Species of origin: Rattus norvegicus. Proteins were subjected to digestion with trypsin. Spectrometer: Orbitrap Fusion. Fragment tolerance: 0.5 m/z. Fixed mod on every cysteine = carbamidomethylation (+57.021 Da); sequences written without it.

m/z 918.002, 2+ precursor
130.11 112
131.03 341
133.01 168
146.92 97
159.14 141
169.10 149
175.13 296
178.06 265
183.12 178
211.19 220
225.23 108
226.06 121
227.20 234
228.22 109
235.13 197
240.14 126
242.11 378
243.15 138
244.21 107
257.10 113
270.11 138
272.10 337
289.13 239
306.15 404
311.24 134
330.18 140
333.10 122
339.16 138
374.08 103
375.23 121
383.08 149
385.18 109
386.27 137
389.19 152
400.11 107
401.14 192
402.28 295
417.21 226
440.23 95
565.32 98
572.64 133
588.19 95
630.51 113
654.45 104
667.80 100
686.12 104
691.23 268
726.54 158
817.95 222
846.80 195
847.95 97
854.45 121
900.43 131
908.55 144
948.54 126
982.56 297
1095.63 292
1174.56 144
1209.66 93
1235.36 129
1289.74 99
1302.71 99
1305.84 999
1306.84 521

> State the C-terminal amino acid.
Arginine, written R.

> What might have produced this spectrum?
LQCQPLLQQAQAAIPR
Match probability: 0.99

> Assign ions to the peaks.
175.13 (y1), 225.23 (b2-NH3), 242.11 (b2), 272.10 (y2), 374.08 (a3), 385.18 (y3 or b3-NH3), 402.28 (b3), 726.54 (y7), 854.45 (y8), 982.56 (y9), 1095.63 (y10), 1305.84 (y12), 1306.84 (y12 isotope)

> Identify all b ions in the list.
b2 and b3.